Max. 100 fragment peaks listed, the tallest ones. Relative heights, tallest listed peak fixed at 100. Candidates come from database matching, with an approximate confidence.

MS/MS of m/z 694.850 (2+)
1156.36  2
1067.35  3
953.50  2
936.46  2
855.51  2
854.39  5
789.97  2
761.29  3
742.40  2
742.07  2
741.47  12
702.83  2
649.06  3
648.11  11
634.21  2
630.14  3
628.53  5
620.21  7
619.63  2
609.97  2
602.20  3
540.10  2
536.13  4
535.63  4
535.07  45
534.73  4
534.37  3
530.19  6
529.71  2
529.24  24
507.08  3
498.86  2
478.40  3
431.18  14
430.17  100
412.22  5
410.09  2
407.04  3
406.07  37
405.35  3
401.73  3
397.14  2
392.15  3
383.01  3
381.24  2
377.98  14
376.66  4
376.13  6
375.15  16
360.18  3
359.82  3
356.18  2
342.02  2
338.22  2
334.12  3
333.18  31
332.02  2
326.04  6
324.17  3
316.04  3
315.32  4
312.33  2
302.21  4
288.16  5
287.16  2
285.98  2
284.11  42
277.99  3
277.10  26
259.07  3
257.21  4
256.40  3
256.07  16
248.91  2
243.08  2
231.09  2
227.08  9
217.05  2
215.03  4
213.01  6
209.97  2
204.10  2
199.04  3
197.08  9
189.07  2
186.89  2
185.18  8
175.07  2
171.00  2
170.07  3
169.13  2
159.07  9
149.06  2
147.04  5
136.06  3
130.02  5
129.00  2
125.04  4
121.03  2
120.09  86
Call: C(+39.99)DFEILVVPWK - 75%
Marked peaks:
120.09,immonium F
129.00,y1-H2O
130.02,y1-NH3
147.04,y1
159.07,immonium W
259.07,b2
333.18,y2
377.98,a3
406.07,b3
407.04,b3 13C
412.22,y3-H2O
430.17,y3
431.18,y3 13C
507.08,a4
529.24,y4
535.07,b4
620.21,a5
630.14,b5-H2O
648.11,b5
649.06,b5 13C
741.47,y6
761.29,b6
854.39,y7
855.51,y7 13C

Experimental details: For digestion, trypsin was used. The spectra were recorded with HCD fragmentation. Low-resolution MS/MS; allow 0.5 m/z on fragment masses.